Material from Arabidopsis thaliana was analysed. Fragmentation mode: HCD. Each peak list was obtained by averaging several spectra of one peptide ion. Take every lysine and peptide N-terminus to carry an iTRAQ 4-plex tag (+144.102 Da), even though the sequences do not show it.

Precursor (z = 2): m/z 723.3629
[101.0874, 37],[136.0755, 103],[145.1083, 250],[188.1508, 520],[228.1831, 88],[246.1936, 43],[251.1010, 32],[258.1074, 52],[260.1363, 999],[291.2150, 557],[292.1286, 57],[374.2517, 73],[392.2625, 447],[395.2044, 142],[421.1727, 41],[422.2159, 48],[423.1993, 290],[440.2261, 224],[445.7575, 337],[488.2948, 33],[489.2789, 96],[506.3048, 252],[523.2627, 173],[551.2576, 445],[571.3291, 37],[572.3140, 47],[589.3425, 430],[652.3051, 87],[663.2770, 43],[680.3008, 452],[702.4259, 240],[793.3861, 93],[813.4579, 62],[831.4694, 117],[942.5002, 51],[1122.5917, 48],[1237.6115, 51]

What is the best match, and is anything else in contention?
1. DYQELM(ox)NTK 99%

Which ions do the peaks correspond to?
m/z 291.2150: y1
m/z 392.2625: y2
m/z 506.3048: y3
m/z 260.1363: b1
m/z 423.1993: b2
m/z 551.2576: b3
m/z 680.3008: b4
m/z 793.3861: b5
m/z 374.2517: y2-18
m/z 488.2948: y3-18
m/z 489.2789: y3-17
m/z 589.3425: y4-64
m/z 702.4259: y5-64
m/z 831.4694: y6-64
m/z 1122.5917: y8-64
m/z 663.2770: b4-17
m/z 395.2044: a2
m/z 523.2627: a3
m/z 652.3051: a4
m/z 258.1074: QE internal
m/z 292.1286: YQ internal
m/z 421.1727: YQE internal
m/z 136.0755: Y immonium
m/z 145.1083: whole tag

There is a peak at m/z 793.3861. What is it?
At m/z 793.3861 the ion is b5, which denotes the first 5 residues (DYQEL), charge 1+.

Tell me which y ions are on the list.
y1, y2 and y3.

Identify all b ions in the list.
b1, b2, b3, b4 and b5.